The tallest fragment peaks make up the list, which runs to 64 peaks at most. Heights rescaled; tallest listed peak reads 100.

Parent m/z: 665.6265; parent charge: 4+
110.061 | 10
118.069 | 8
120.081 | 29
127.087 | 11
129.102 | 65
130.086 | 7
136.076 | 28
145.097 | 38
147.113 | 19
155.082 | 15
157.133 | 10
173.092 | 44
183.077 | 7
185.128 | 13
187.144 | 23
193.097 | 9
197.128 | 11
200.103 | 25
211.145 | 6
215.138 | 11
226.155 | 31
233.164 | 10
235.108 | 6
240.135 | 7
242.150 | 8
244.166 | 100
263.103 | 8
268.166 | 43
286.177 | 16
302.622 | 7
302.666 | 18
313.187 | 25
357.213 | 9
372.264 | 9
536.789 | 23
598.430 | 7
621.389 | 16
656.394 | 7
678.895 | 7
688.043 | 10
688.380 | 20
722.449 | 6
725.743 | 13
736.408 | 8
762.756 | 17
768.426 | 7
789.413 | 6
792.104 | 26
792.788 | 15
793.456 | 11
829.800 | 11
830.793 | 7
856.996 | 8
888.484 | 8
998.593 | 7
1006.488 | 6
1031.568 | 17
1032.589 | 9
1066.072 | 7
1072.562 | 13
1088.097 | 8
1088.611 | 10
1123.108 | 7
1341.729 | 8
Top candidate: ATLAQLGYEKLDDITGRTDLLKPK (99%)
Modified residues: none | Molecular formula: C118H199N31O38 | Calculated monoisotopic mass: 2658.4592 Da | Error: +6.6 ppm | Cleavages seen: 13 of 23 | Organism: Brachypodium distachyon | Order not fixed by the main ion series: A1-T2, G7-E9, K10-L11, I14-D19
Interpreted peaks:
mz,ion
244.166,y2
129.102,y1-H2O
173.092,b2
268.166,b3-H2O
145.097,a2
226.155,y2-H2O
136.076,immonium Y
792.104,y21+++
200.103,internal AQ
313.187,internal LAQ
187.144,internal TL-CO
688.380,y18+++ M+1
147.113,y1
1031.568,y18++
286.177,b3
621.389,y11++
155.082,b2-H2O
725.743,y19+++
185.128,internal LA
197.128,internal TL-H2O
829.800,y22+++
215.138,internal TL
688.043,y18+++
157.133,internal LA-CO
372.264,y3
357.213,b4
856.996,y15++
242.150,internal QL
1088.097,y19++
736.408,y13++
768.426,y20+++
598.430,y5
130.086,y1-NH3
678.895,y12++

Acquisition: Sample organism: Brachypodium distachyon. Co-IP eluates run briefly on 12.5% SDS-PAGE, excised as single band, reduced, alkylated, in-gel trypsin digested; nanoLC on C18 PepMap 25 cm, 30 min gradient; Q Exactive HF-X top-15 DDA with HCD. Sample details: material: leaf; health: healthy; extract: co-immunoprecipitation eluate, in-gel trypsin digest. The enzyme used for digestion was trypsin. How were the ions fragmented? By HCD.